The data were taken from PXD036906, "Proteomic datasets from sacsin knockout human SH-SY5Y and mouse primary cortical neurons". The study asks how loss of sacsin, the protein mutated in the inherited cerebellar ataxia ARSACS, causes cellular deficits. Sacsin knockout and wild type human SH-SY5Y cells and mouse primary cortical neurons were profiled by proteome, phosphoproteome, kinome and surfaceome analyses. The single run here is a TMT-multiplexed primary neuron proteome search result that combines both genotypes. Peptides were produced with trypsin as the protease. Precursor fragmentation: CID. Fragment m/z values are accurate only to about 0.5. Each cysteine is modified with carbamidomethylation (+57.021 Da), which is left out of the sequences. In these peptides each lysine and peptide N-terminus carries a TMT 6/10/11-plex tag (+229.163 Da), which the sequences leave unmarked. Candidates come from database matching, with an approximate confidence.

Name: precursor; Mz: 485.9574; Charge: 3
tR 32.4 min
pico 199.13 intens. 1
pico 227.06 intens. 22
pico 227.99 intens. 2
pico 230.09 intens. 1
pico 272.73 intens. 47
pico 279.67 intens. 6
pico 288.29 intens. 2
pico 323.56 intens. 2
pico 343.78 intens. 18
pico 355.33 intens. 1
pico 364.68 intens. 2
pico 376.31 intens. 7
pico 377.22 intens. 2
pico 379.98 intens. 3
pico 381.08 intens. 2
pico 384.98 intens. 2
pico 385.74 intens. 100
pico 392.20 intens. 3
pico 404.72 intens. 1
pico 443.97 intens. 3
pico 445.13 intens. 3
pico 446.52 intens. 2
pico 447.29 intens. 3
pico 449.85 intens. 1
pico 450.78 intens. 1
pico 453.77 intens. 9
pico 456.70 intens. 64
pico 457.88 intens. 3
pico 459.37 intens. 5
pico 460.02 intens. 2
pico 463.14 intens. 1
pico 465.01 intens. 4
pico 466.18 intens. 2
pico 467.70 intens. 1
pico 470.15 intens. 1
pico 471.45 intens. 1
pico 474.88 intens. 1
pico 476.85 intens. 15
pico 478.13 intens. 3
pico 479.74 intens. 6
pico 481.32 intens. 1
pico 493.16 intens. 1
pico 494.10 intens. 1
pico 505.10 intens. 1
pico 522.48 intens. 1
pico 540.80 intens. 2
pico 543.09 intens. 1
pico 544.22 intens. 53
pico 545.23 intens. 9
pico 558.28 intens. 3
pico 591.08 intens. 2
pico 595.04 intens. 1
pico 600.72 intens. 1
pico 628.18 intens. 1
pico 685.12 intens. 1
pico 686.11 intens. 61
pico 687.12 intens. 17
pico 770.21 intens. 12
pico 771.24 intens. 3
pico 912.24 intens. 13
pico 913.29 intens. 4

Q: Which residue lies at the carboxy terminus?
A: Residue: lysine (K).

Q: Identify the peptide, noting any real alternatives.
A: SQLQPEPAK (99%)

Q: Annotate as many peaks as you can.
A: 385.74 y5++, 456.70 b6++, 686.11 b4+, 544.22 y3+, 272.73 y3++, 343.78 b4++, 687.12 b4+ M+1, 912.24 b6+, 770.21 y5+, 545.23 y3+ M+1, 376.31 y1+, 913.29 b6+ M+1, 445.13 b2+, 558.28 b3+, 771.24 y5+ M+1, 392.20 b5++, 447.29 y2+, 377.22 y1+ M+1

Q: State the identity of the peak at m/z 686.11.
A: That peak, m/z 686.11, is b4+: the first 4 residues (SQLQ), charge 1+.

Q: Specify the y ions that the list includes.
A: y1, y2, y3 and y5.

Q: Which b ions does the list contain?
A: b2, b3, b4, b5 and b6.